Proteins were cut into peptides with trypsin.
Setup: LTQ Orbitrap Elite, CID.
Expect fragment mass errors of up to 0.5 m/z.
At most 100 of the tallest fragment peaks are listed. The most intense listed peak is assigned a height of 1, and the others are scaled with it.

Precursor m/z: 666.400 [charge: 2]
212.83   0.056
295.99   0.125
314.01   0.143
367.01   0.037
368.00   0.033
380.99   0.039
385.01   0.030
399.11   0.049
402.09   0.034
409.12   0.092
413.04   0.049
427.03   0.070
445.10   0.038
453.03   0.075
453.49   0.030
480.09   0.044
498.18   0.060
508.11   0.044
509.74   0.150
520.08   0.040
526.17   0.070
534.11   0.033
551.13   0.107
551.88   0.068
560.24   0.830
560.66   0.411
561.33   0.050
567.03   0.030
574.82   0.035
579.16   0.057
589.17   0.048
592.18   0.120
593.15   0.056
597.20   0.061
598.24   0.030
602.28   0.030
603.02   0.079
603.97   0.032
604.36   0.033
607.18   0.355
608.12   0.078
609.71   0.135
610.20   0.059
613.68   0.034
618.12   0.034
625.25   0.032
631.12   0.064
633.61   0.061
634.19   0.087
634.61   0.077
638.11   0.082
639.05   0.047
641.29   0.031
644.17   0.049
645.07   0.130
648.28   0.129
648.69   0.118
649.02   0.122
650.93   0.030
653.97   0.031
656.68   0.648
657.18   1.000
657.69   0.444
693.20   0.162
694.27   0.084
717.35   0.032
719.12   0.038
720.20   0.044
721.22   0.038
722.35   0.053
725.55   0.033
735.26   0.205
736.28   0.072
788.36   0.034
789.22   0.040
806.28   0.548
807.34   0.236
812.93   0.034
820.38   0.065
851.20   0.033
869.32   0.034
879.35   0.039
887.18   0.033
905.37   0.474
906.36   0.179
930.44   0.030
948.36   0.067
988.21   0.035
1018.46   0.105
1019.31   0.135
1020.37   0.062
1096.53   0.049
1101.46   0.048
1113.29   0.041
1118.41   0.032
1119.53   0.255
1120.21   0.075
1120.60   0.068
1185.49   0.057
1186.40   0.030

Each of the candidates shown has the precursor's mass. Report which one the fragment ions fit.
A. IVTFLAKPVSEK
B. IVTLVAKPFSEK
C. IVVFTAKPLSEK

Answer: B

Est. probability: 99%
Peak identities: 295.99 -> b3-18, 314.01 -> b3, 399.11 -> a4, 409.12 -> b4-18, 498.18 -> a5, 509.74 -> y9^2+, 526.17 -> b5, 560.24 -> y10^2+, 589.17 -> y5-18, 597.20 -> b6, 598.24 -> b6 isotope, 607.18 -> y5, 608.12 -> y5 isotope, 609.71 -> y11^2+, 657.18 -> precursor-18^2+, 717.35 -> y6-18, 735.26 -> y6, 736.28 -> y6 isotope, 788.36 -> y7-18, 806.28 -> y7, 807.34 -> y7 isotope, 905.37 -> y8, 906.36 -> y8 isotope, 1018.46 -> y9, 1119.53 -> y10, 1185.49 -> b11, 1186.40 -> b11 isotope